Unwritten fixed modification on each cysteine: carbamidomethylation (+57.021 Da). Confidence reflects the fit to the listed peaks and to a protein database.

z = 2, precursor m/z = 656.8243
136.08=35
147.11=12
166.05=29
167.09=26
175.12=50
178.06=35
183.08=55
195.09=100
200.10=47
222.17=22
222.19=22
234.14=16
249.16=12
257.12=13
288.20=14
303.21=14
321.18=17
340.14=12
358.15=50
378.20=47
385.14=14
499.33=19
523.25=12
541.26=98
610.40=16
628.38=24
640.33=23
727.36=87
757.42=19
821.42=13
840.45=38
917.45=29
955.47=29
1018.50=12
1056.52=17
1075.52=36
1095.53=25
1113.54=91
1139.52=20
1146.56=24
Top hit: AQGTDISVYGSSK
Probability correct: 0.99
Runners-up: none
Molecular formula: C55H89N15O22
Monoisotopic mass: 1311.6307 Da
Error: +2.6 ppm
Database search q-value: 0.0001
Protein match: GDP-mannose 3,5-epimerase (KK1_007148, A0A151U593)
Measured neutral mass: 1311.634 Da
Residues the ladder does not order: A1-Q2
Peaks accounted for: y1 at 147.11, y2 at 234.14, y3 at 321.18, y4 at 378.20, y5 at 541.26, y6 at 640.33, y7 at 727.36, y8 at 840.45, y9 at 955.47, y10 at 1056.52, y11 at 1113.54, b2 at 200.10, b3 at 257.12, y5-18 at 523.25, y11-18 at 1095.53, b2-17 at 183.08, imm(Y) at 136.08

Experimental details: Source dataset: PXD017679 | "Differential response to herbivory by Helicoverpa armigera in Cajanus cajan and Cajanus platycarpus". This sample is of Cajanus cajan origin. Recorded for this sample: material: leaf. Peptides were generated by digestion with trypsin. The measurements were made on Q Exactive HF.